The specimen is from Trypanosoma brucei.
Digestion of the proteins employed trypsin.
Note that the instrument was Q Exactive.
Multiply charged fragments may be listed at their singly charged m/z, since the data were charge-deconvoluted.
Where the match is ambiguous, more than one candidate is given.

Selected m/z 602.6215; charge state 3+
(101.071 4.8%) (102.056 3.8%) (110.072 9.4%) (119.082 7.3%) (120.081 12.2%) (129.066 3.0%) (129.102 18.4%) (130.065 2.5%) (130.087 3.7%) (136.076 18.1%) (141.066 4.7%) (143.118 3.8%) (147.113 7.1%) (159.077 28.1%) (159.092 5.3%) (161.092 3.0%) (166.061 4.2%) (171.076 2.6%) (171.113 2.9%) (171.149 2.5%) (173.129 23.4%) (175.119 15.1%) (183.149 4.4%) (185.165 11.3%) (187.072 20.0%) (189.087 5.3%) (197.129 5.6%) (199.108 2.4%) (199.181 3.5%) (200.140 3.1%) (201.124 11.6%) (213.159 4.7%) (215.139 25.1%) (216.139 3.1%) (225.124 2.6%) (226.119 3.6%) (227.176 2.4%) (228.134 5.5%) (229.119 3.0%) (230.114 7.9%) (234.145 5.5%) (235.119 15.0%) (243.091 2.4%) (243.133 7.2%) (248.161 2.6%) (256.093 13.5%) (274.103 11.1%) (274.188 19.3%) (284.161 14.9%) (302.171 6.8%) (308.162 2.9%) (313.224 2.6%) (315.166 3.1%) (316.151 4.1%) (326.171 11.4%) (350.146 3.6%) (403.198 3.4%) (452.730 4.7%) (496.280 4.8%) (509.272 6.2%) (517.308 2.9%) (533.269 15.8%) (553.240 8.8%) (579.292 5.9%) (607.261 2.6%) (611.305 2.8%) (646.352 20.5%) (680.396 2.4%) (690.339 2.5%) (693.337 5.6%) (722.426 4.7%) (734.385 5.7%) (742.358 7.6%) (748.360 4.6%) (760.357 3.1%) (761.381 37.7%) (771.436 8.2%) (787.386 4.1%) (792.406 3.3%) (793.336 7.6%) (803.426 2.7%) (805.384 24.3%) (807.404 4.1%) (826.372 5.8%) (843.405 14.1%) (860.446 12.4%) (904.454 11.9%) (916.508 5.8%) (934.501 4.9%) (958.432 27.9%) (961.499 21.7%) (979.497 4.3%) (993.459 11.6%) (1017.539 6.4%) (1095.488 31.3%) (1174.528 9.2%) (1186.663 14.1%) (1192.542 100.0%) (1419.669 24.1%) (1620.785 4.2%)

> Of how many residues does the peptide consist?
Residues: 17.

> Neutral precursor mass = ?
It comes to 1804.843 Da, via (m/z − 1.00728) × 3.

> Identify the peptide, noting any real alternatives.
DASLGGIPHDTYAMTTR (99%)

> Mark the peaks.
175.119	y1
579.292	y5
742.358	y6
843.405	y7
958.432	y8
1095.488	y9
1192.542	y10
1419.669	y13
187.072	b2
274.103	b3
826.372	y7-NH3
1174.528	y10-H2O
256.093	b3-H2O
159.077	a2
228.134	internal LGG
315.166	internal SLGG
350.146	internal PHD
110.072	Imm-H
136.076	Imm-Y

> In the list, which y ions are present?
y1, y5, y6, y7, y8, y9, y10 and y13.

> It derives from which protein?
NAD-specific glutamate dehydrogenase (Tb09.160.4310, Q38EX6), residues 603 to 619.